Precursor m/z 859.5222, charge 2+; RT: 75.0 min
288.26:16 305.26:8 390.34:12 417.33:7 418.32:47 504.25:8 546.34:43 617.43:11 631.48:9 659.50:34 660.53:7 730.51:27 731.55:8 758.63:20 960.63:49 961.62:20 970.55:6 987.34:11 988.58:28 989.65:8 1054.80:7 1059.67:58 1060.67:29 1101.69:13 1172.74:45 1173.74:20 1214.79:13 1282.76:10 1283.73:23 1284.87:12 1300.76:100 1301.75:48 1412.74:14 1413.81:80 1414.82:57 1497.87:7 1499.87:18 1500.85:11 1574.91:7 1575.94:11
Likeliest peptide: [iTRAQ8plex]-IQIVTEIISEIR (99%)
Modifications: an iTRAQ 8-plex tag on the N-terminus | Formula: C70[13C]7H136N19[15N]O23 | Theoretical neutral mass: 1717.0292 Da | Error: +0.4 ppm | Intensity explained: 85% | Bonds covered: 9 of 11 | Protein: Non-SMC condensin I complex, subunit G (Ncapg, D3ZD72) | Residues: 459-470 | Neutral mass: 1717.030 Da
Peaks accounted for:
y(2) 288.26
y(3) 417.33
y(4) 504.25
y(5) 617.43
y(6) 730.51
y(8) 960.63
y(9) 1059.67
y(10) 1172.74
y(11) 1300.76
b(1) 418.32
b(2) 546.34
b(3) 659.50
b(4) 758.63
b(6) 988.58
b(7) 1101.69
b(8) 1214.79
y(11)-H2O 1282.76
b(6)-H2O 970.55
b(10)-H2O 1412.74
b(10)-NH3 1413.81
a(1) 390.34
a(3) 631.48
y(11)-NH3 or b(9)-H2O 1283.73
b(3) 13C 660.53
y(6) 13C 731.55
y(8) 13C 961.62
b(6) 13C 989.65
y(9) 13C 1060.67
y(10) 13C 1173.74
b(10)-NH3 13C 1414.82

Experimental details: Sample species: Rattus rattus. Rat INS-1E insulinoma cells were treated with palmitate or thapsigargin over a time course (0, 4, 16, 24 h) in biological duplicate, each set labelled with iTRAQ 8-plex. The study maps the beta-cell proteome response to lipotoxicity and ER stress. Recorded for this sample: material: INS-1E insulinoma cells; strain: INS-1E. Proteins were proteolysed with trypsin. The fragmentation method was CID, and the measurements were made on LTQ Orbitrap Velos. Fragments were measured at unit resolution, so match them within 0.5 m/z.